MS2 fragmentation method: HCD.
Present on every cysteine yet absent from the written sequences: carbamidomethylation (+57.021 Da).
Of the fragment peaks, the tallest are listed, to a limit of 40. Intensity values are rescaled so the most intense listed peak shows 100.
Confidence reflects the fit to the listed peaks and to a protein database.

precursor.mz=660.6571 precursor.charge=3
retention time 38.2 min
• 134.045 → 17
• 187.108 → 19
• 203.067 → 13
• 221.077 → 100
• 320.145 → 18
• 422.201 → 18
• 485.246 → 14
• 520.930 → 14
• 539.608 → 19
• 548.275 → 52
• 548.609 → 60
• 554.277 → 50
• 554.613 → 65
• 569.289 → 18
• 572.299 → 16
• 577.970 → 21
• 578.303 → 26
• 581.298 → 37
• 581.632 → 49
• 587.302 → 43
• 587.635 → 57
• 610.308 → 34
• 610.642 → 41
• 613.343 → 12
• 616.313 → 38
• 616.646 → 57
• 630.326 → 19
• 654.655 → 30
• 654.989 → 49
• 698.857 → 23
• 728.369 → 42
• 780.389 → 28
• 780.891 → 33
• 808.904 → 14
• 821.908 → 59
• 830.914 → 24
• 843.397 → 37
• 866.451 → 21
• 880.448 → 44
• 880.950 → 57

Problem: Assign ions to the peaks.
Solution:
| m/z | ion |
|---|---|
| 134.045 | y1 +D |
| 221.077 | y2 +S |
| 320.145 | y3 +V |
| 569.289 | y9^2 |
| 485.246 | b4 |
| 613.343 | b5 +K |
| 728.369 | b6 +D |
| 843.397 | b7 +D |
| 422.201 | b7^2 |
| 630.326 | b10^2 +FLR |
| 698.857 | b11^2 +H |
| 780.389 | b12^2 +Y |
| 830.914 | b13^2 +T |
| 880.448 | b14^2 +V |
| 203.067 | y2-H2O |
| 821.908 | b13-H2O^2 |
| 654.655 | prec-H2O^3 |
| 654.989 | prec-NH3^3 |
| 187.108 | internal-VS |
| 780.891 | b12^2 isotope |
| 880.950 | b14^2 isotope |

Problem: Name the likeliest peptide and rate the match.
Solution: [Acetyl]-SRQAKDDFLRHYTVSD
Match confidence: near certain